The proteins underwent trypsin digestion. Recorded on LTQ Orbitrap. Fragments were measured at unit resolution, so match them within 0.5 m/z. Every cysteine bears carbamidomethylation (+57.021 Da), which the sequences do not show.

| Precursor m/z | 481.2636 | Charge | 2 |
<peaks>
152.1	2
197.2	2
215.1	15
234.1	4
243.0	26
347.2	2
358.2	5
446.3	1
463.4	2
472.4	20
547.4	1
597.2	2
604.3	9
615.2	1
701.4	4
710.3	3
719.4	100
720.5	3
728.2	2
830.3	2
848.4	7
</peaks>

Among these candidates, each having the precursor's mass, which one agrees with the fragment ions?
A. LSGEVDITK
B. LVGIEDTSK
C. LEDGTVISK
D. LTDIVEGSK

Answer: C
Matching b and y ions: 1 for A, 3 for B, 11 for C and 4 for D.

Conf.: very high
Assignments:
y7	719.4
b2	243.0
p-18^2+	472.4
a2	215.1
y6	604.3
y8	848.4
b3	358.2
y2	234.1
y7-18	701.4
y7 M+1	720.5
b7-18	710.3
y8-18	830.3
y3	347.2
y5	547.4
b6	615.2
y4	446.3